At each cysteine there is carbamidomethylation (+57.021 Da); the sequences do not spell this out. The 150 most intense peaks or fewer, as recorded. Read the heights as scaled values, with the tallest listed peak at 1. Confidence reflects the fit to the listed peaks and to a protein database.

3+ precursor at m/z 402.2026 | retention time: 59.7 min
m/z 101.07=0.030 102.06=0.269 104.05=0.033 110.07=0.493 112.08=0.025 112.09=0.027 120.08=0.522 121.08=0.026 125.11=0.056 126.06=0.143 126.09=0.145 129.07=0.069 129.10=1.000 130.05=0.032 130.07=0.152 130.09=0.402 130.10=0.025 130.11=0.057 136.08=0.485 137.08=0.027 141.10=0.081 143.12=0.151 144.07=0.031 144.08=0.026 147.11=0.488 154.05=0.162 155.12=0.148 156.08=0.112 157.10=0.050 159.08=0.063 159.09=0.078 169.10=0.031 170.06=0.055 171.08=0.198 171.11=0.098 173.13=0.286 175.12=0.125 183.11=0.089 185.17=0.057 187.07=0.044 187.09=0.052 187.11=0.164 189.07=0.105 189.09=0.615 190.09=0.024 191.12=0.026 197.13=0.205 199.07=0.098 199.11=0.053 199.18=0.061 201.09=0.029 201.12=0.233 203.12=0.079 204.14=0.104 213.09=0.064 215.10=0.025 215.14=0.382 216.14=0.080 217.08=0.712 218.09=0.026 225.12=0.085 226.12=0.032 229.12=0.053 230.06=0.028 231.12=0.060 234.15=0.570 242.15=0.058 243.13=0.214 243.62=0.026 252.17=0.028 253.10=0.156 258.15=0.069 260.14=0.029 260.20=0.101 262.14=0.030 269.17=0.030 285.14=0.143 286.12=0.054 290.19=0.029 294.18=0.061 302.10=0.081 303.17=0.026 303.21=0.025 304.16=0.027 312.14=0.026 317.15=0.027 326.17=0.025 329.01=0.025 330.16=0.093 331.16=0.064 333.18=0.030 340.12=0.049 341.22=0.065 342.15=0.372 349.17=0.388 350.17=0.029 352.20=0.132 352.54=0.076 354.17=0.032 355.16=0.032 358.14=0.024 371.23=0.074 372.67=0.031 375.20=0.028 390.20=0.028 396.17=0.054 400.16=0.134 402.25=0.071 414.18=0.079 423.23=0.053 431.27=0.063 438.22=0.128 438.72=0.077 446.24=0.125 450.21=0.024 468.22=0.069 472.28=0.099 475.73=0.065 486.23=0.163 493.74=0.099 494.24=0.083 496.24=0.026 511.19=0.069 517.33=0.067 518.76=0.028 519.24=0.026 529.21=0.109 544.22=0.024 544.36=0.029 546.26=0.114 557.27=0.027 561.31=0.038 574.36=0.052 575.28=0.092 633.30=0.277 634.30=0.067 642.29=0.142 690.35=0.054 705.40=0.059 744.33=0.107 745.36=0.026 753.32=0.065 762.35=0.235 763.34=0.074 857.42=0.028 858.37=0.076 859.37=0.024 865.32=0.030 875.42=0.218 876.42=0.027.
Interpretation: LSELEFHN(deam)SK (near certain)
Precursor error: +7.3 ppm | Share of listed intensity explained: 44% | Bonds covered: 9 of 9 | Source protein: Periplakin (PPL, O60437) | Species: Homo sapiens | Neutral mass: 1203.586 Da | Order taken from the database: none
Assignments: 102.06 = imm(E); 110.07 = imm(H); 120.08 = imm(F); 121.08 = imm(F) M+1; 129.10 = y(1)-H2O+; 130.09 = y(1)-NH3+; 147.11 = y(1)+; 173.13 = a(2)+; 183.11 = b(2)-H2O+; 201.12 = b(2)+; 216.14 = y(2)-H2O+; 234.15 = y(2)+; 243.62 = y(4)++; 317.15 = y(5)++; 330.16 = b(3)+; 331.16 = y(3)-H2O+; 340.12 = int. HN(deam)S; 349.17 = y(3)+; 350.17 = y(3)+ M+1; 372.67 = y(6)-H2O++; 390.20 = int. LEF; 396.17 = int. EFH-H2O; 400.16 = int. FHN(deam); 414.18 = int. EFH; 438.22 = y(7)++; 438.72 = y(7)++ M+1; 468.22 = y(4)-H2O+; 486.23 = y(4)+; 493.74 = y(8)-H2O++; 494.24 = y(8)-H2O++ M+1; 519.24 = int. ELEF; 529.21 = int. EFHN(deam); 546.26 = y(9)++; 633.30 = y(5)+; 634.30 = y(5)+ M+1; 744.33 = y(6)-H2O+; 762.35 = y(6)+; 763.34 = y(6)+ M+1; 857.42 = y(7)-H2O+; 875.42 = y(7)+; 876.42 = y(7)+ M+1

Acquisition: Sample: Homo sapiens. Conditions of this sample: method: Q Exactive, LC-MS/MS. The peptides come from proteins digested with trypsin. Fragment ions were generated by HCD.